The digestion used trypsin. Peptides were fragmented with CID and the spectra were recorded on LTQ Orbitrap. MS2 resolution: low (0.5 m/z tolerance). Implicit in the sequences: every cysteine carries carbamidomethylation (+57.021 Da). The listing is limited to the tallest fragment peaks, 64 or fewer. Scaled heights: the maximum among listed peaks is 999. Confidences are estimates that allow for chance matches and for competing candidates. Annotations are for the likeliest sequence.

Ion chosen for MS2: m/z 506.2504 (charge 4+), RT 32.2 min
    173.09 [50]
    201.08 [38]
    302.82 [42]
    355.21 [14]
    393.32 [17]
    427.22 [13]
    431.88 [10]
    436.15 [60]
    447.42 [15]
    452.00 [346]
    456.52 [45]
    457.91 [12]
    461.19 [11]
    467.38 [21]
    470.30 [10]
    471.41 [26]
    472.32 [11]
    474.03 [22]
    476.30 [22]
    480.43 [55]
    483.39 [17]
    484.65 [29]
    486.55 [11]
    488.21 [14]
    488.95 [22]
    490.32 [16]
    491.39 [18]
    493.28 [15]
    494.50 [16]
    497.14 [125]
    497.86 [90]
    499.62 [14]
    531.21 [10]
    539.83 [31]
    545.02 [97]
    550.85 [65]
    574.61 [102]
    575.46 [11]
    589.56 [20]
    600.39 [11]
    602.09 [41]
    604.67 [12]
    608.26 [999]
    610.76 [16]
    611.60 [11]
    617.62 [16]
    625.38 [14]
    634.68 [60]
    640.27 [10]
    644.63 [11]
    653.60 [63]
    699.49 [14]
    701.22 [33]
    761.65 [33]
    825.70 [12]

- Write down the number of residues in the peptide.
  Residue count: 18.

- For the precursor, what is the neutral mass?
  2020.972 Da, calculated as (m/z − 1.00728) × 4.

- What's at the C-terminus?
  R = arginine.

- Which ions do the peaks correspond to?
  y3 +YER	467.38
y4++ +H	302.82
y7++ +SLH	471.41
y8++ +H	539.83
y9++ +V	589.56
y11++ +GA	653.60
y13++ +SE	761.65
y15+++ +AQ	574.61
y16+++ +T	608.26
b2 +SL	201.08
a2	173.09
y14-H2O+++ or y14-NH3+++	545.02

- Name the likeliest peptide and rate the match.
  SLTAQSEGAVHSLHHYER (confidence 0.99)

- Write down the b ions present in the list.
  b2.

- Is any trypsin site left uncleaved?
  No missed sites.

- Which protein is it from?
  Inosine-5'-monophosphate dehydrogenase (Tb10.61.0150, Q387Q3), residues 423 to 440.

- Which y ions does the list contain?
  y3, y4, y7, y8, y9, y11, y13, y15 and y16.